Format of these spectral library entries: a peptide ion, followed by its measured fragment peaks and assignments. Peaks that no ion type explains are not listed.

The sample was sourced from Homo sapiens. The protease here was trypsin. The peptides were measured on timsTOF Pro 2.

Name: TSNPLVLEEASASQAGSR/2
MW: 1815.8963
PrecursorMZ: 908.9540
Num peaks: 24
485.27 4 a5
513.27 16 b5
518.28 4 y5
584.34 4 a6
594.32 3 b6-H2O
595.31 6 b6-NH3
605.30 13 y6
612.34 24 b6
676.34 11 y7
707.40 3 b7-H2O
725.41 10 b7
763.36 22 y8
834.41 20 y9
854.45 4 b8
899.93 7 parent-H2O 2+
963.45 12 y10
983.50 10 b9
1054.53 8 b10
1092.49 27 y11
1194.59 4 b12-H2O
1205.58 43 y12
1304.65 12 y13
1514.78 35 y15
1816.91 100 parent
Conf.: 0.99

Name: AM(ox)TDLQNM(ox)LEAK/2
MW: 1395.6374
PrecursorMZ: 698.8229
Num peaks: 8
590.29 28 y5-NH3
676.30 41 b6
721.37 20 y6
849.41 26 y7
937.37 26 b8
962.49 59 y8
1077.52 92 y9
1178.56 100 y10
Conf.: 0.99

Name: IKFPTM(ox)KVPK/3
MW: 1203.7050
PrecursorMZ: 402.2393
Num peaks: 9
244.16 38 y2
360.21 8 y6 2+
473.26 8 y8-H2O 2+
573.30 59 int(PTM(ox)KV)
618.36 18 y5
719.41 39 y6
816.46 100 y7
963.54 25 y8
1073.63 18 y9-H2O
Conf.: 0.98